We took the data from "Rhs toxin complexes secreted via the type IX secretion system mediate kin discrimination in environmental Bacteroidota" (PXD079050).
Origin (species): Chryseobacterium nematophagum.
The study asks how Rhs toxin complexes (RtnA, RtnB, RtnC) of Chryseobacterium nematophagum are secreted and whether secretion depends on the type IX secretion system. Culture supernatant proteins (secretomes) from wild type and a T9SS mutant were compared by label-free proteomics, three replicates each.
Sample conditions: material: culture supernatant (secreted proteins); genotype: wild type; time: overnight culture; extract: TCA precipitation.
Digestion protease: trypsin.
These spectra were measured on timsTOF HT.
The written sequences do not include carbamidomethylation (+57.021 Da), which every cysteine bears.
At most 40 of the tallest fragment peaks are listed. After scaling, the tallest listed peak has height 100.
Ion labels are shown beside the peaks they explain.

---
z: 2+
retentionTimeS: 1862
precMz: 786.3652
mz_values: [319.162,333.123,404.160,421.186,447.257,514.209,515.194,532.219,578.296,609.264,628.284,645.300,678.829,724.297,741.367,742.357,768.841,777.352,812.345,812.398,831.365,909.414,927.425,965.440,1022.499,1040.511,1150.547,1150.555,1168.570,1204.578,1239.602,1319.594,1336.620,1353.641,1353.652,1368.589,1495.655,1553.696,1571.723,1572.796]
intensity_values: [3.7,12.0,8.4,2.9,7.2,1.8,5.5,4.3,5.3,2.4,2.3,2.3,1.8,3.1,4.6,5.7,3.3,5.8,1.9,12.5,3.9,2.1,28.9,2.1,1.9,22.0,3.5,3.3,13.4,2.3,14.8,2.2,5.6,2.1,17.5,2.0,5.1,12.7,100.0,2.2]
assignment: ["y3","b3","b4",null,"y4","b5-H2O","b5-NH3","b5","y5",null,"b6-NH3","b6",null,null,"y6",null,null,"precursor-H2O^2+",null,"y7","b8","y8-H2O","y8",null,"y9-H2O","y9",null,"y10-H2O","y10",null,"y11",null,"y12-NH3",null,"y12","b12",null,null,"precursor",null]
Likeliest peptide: SMNAQIDAYMKDGK, firm, 99%
PTMs: none
Formula: C65H106N18O23S2
Mass error: +2.5 ppm
Share of listed intensity explained: 85%
Bond coverage: 11 of 13